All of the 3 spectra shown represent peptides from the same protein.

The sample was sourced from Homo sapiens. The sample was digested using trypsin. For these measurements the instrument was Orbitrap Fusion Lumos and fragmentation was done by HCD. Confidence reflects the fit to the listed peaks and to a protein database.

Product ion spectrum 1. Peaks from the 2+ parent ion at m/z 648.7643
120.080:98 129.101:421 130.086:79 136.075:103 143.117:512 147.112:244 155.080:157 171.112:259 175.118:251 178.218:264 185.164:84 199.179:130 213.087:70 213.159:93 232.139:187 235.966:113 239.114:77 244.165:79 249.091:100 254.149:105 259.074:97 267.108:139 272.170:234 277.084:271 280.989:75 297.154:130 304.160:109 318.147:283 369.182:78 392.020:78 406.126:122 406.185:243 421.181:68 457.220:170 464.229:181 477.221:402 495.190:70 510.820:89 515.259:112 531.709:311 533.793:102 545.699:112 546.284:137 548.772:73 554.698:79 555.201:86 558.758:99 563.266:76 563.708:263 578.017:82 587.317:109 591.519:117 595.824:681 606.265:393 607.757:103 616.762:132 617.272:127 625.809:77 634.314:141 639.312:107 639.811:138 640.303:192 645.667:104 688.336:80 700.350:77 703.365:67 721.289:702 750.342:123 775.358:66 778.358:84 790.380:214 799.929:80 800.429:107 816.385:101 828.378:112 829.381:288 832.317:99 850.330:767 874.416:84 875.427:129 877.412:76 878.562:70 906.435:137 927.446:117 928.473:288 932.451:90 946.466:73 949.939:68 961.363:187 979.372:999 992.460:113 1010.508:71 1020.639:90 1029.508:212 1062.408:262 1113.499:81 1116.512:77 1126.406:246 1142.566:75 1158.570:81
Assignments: 175.118 y1 +R, 232.139 y2 +G, 406.185 y3 +C[+71.0371], 477.221 y4 +A, 606.265 y5 +E, 721.289 y6 +D, 850.330 y7 +E, 979.372 y8 +E, 1126.406 y9 +M[+15.9949], 563.708 y9^2, 171.112 b2 +GI, 318.147 b3 +M[+15.9949], 832.317 y7-18, 961.363 y8-18, 1062.408 y9-64, 531.709 y9-64^2, 554.698 y9-18^2, 254.149 b3-64, 143.117 a2, 616.762 precursor-64^2, 406.126 internal-M[+15.9949]EE, 555.201 y9-18^2 iso1
First choice: GIM[+15.9949]EEDEAC[+71.0371]GR (90%)

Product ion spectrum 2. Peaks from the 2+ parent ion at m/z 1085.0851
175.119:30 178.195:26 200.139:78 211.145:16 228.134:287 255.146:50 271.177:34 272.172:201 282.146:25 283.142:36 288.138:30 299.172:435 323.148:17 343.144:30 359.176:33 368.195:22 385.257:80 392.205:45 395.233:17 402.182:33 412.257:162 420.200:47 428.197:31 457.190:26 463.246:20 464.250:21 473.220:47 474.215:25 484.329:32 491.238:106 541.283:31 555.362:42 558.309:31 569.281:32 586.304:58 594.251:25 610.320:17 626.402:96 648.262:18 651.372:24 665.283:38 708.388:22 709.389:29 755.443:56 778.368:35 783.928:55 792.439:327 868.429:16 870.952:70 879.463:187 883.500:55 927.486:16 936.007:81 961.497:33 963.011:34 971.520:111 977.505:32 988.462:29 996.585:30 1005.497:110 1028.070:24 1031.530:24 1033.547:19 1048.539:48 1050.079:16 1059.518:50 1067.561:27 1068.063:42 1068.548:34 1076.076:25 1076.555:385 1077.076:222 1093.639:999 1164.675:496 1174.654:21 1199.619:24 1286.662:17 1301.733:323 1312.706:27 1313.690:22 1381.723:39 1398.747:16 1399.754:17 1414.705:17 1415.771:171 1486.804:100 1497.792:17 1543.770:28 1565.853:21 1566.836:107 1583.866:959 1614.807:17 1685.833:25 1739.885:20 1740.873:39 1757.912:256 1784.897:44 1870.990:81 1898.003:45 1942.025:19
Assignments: 175.119 y1 +R, 272.172 y2 +P, 385.257 y3 +I, 484.329 y4 +V, 555.362 y5 +A, 626.402 y6 +A, 755.443 y7 +E, 883.500 y8 +Q, 996.585 y9 +L, 1093.639 y10 +P, 1164.675 y11 +A, 1301.733 y12 +H, 651.372 y12^2, 1415.771 y13 +N, 708.388 y13^2, 1486.804 y14 +A, 1583.866 y15 +P, 792.439 y15^2, 1757.912 y16 +C[+71.0371], 879.463 y16^2, 1870.990 y17 +L, 936.007 y17^2, 1942.025 y18 +A, 971.520 y18^2, 1028.070 y19^2 +L, 228.134 b2 +NL, 299.172 b3 +A, 412.257 b4 +L, 586.304 b5 +C[+71.0371], 868.429 b8 +PAN, 1005.497 b9 +H, 1286.662 b12 +APL, 1543.770 b14 +QE, 1614.807 b15 +A, 1685.833 b16 +A, 1784.897 b17 +V, 1898.003 b18 +I, 255.146 y2-17, 1398.747 y13-17, 1565.853 y15-18, 1566.836 y15-17, 783.928 y15-17^2, 1739.885 y16-18, 1740.873 y16-17, 870.952 y16-17^2, 927.486 y17-17^2, 963.011 y18-17^2, 282.146 b3-17, 395.233 b4-17, 569.281 b5-17, 988.462 b9-17, 1059.518 b10-17, 200.139 a2, 271.177 a3, 558.309 a5, 977.505 a9, 1076.076 precursor-18^2, 211.145 internal-PL, 283.142 internal-PAN, 288.138 internal-LC[+71.0371], 323.148 internal-ANH, 343.144 internal-C[+71.0371]PA, 359.176 internal-ALC[+71.0371], 420.200 internal-PANH, 457.190 internal-C[+71.0371]PAN, 491.238 internal-PANHA, 610.320 internal-PLQEAA, 1399.754 y13-17 iso1
First choice: NLALC[+71.0371]PANHAPLQEAAVIPR (90%)

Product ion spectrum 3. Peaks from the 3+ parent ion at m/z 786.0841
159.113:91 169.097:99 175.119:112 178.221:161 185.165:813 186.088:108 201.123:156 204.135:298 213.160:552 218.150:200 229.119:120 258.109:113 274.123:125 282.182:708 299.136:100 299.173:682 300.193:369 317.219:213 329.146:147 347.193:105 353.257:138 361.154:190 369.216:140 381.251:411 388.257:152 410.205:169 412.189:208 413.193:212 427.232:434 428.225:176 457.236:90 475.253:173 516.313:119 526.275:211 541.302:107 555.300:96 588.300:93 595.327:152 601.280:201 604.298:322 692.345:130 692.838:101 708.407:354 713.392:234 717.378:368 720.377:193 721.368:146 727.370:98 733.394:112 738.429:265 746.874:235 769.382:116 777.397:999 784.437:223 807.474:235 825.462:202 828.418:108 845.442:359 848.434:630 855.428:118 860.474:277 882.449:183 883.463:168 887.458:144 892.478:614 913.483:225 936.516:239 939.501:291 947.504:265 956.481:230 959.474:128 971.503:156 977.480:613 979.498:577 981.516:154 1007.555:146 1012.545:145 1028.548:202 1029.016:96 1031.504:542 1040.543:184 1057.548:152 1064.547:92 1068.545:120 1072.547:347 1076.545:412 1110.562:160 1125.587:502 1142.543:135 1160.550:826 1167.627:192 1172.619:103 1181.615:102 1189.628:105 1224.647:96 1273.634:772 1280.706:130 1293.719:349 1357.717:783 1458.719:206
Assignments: 204.135 y2 +GK, 317.219 y3 +L, 159.113 y3^2, 388.257 y4 +A, 516.313 y5 +Q, 720.377 y7 +GM[+15.9949], 777.397 y8 +G, 848.434 y9 +A, 977.480 y10 +E, 1076.545 y11 +V, 1189.628 y12 +I, 1357.717 y14 +PA, 892.478 y18^2, 979.498 y19^2 +C[+71.0371], 1072.547 y21^2 +SV, 213.160 b2 +VL, 300.193 b3 +S, 1167.627 b11, 1280.706 b12 +I, 713.392 y8-64, 784.437 y9-64, 959.474 y10-18, 1012.545 y11-64, 1293.719 y14-64, 860.474 y18-64^2, 883.463 y18-18^2, 947.504 y19-64^2, 1040.543 y21-64^2, 282.182 b3-18, 381.251 b4-18, 555.300 b5-18, 981.516 b9-18, 1068.545 b21-17^2, 185.165 a2, 169.097 internal-PA, 186.088 internal-AGG, 201.123 internal-LS, 229.119 internal-VE, 258.109 internal-EAG, 274.123 internal-VC[+71.0371], 299.136 internal-PSN, 361.154 internal-SVC[+71.0371], 427.232 internal-PSNK
First choice: VLSVC[+71.0371]PSNKPAIVEAGGM[+15.9949]QALGK (90%)

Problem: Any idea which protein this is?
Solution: Junction plakoglobin (JUP, P14923).

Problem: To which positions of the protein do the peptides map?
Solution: GIMEEDEACGR (41-51), VLSVCPSNKPAIVEAGGMQALGK (337-359), NLALCPANHAPLQEAAVIPR (507-526).

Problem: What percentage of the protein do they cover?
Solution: They cover 54 of 745 residues (7%).